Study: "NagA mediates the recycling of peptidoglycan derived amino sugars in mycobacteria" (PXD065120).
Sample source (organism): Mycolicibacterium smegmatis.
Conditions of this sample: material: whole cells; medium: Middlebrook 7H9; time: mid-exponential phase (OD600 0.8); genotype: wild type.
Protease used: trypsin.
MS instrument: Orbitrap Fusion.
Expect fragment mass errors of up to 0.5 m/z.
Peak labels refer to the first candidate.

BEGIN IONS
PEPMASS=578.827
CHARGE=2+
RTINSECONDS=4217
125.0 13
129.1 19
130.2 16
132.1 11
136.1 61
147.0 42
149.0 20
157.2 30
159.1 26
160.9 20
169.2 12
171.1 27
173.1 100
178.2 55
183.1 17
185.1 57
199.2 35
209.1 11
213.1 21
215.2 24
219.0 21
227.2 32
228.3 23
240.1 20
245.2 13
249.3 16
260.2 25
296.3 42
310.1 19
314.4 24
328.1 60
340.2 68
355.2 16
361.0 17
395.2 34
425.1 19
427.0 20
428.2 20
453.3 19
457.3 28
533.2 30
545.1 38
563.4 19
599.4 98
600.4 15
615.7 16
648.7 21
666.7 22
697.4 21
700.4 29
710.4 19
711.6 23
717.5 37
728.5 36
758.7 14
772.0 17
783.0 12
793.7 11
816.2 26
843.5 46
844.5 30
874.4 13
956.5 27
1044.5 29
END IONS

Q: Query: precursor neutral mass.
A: 1155.639 Da; that is (m/z − 1.00728) times 2.

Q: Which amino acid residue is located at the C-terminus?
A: Lysine [K].

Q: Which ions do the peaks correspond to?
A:
ion	m/z
y(1)	147.0
y(2)	260.2
y(5)	599.4
y(6)	728.5
y(7)	843.5
y(8)	956.5
b(3)	314.4
y(1)-H2O	129.1
y(6)-H2O	710.4
b(2)-H2O	183.1
b(3)-H2O	296.3
a(2)	173.1
y(5) isotope	600.4
y(7) isotope	844.5

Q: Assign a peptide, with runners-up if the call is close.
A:
1. LSLDEPELLK (confidence 0.99)

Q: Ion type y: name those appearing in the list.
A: y1, y2, y5, y6, y7 and y8.

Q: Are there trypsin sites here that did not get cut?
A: There are none.

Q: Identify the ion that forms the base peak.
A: The ion observed at m/z 173.1 is a(2). It represents the first 2 residues (LS), charge 1+, minus CO.

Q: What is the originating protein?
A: Cell division control protein Cdc48 (MSMEG_0858, A0QQS4), residues 247 to 256.